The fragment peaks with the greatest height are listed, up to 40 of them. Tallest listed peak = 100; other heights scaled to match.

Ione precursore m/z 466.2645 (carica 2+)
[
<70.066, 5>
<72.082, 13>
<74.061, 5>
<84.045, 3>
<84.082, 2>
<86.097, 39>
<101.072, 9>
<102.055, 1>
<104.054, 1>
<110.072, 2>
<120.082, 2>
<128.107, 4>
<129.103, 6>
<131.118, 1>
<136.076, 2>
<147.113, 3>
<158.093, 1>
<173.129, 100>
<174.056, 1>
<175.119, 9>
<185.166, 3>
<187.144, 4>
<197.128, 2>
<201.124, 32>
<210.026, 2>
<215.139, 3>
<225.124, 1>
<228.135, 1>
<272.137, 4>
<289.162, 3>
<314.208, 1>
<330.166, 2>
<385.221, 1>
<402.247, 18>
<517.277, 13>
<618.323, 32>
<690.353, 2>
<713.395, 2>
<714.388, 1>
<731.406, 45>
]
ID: TVITDINR
P(correct): 99%
Modifications: none | Monoisotopic mass: 930.5134 Da | Mass error: +1.1 ppm | Matched intensity: 86% | Backbone bonds with an ion: 6 of 7 | Taxon: Gibberella zeae | Neutral mass: 930.514 Da
Ions assigned:
72.082,imm. V
74.061,a1
86.097,imm. L/I
158.093,y1-NH3
173.129,a2
175.119,y1
187.144,IT-CO internal
197.128,IT-H2O internal
201.124,b2
215.139,IT internal
228.135,IN internal
272.137,y2-NH3
289.162,y2
314.208,b3
330.166,ITD internal
385.221,y3-NH3
402.247,y3
517.277,y4
618.323,y5
713.395,y6-H2O
731.406,y6

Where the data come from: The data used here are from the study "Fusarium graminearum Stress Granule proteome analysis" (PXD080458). Material from Fusarium graminearum was analysed. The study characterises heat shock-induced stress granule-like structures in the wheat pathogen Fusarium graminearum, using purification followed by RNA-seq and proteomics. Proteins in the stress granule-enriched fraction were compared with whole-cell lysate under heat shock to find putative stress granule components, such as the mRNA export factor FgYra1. Recorded for this sample: extract: stress granule-enriched fraction. Digestion was done with trypsin. Measurements were performed with Q Exactive as the instrument.